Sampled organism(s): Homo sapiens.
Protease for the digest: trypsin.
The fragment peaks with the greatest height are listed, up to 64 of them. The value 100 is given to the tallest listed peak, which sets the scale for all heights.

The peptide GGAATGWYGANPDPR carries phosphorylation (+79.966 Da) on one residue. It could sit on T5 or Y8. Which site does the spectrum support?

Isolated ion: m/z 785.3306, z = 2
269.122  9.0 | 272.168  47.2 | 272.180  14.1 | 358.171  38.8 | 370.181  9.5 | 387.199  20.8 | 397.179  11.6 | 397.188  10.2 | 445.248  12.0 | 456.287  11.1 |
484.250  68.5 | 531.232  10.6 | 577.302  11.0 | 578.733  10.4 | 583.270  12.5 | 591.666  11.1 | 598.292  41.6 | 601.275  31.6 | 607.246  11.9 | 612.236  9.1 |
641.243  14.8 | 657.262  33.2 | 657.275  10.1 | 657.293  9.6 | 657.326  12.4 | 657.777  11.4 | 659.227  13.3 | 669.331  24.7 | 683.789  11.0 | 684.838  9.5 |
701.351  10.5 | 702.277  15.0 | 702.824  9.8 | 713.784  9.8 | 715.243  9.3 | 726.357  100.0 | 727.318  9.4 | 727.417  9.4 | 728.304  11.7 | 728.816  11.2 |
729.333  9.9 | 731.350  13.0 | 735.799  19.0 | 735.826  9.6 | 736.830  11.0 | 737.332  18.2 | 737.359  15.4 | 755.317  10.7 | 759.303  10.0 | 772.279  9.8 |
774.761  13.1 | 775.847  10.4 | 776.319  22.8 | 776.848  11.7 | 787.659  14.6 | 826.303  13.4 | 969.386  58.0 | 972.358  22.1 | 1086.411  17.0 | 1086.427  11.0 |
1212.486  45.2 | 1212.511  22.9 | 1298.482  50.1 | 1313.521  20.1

Localized to Y8: GGAATGWY[Phospho]GANPDPR. Looking at b5 at 358.171, y8 at 969.386 and y10 at 1212.486, the match is with Y8, not with T5.

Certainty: very strong
Ion assignments:
ion	m/z
y2	272.17
b5	358.17
y3	387.20
b6-H2O	397.18
y4	484.25
b7-H2O	583.27
y5	598.29
b7	601.28
y11^2	657.28
y11^2 13C	657.78
y6	669.33
y12-H2O^2	683.79
y7	726.36
y13^2	728.30
precursor-H2O^2	776.32
b8-H2O	826.30
y8	969.39
b10	972.36
b11	1086.41
y10	1212.49
b13	1298.48
y11	1313.52